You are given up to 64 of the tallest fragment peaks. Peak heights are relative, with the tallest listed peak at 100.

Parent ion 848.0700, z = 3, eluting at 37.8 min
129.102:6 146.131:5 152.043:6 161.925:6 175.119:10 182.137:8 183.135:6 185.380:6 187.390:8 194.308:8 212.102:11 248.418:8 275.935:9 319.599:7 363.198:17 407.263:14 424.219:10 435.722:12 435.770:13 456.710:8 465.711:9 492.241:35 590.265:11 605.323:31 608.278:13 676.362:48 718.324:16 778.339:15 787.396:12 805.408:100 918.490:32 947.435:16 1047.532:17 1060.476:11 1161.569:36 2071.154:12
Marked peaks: 175.119 is y1, 363.198 is y3, 492.241 is y4, 605.323 is y5, 676.362 is y6, 805.408 is y7, 918.490 is y8, 1047.532 is y9, 1161.569 is y10, 608.278 is b5, 787.396 is y7-H2O, 590.265 is b5-H2O, 718.324 is b6-H2O, 947.435 is b8-H2O
Ranked matches:
  ENQHVQQTLN(+0.98)STNEIEALETSR	75%
  ENQHVQQTLNSTN(+0.98)EIEALETSR	10%
  something unlisted	15%
Same sequence; the site is what is uncertain.
Neutral mass: 2541.188 Da

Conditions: The sample was prepared from Homo sapiens. The digesting enzyme was trypsin. Fragmentation = HCD.